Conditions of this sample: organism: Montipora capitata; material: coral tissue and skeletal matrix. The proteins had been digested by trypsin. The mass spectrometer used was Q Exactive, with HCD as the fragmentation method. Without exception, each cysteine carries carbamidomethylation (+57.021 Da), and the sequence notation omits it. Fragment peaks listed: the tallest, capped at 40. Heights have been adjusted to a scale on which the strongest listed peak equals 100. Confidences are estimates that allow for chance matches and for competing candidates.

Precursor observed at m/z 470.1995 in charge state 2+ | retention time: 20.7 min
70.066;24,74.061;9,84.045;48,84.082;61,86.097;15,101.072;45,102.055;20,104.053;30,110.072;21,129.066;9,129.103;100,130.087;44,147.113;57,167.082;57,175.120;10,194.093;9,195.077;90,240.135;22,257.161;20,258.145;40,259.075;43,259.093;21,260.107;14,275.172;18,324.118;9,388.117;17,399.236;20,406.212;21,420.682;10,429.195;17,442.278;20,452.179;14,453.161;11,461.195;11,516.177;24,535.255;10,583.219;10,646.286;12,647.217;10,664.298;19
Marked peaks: y(1) = 147.113, y(2) = 275.172, y(3) = 406.212, y(4) = 535.255, y(5) = 664.298, y(1)-H2O = 129.103, y(1)-NH3 = 130.087, y(2)-H2O = 257.161, y(2)-NH3 = 258.145, y(5)-H2O = 646.286, b(2)-NH3 = 259.075, b(3)-NH3 = 388.117, b(4)-H2O = 516.177, b(5)-H2O = 647.217, a(1) = 101.072, p-H2O++ = 461.195, immonium E-H2O = 84.045, immonium K-NH3 = 84.082, immonium E = 102.055, immonium M = 104.053
Match: QM(ox)EEMQK
Estimated confidence: 99%
PTMs: oxidation on M2
Calculated monoisotopic mass: 938.3838 Da
Mass error: +0.7 ppm
Explained intensity: 61%
Bond coverage: 5 of 6
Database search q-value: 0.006
Order not fixed by the main ion series: Q1-M2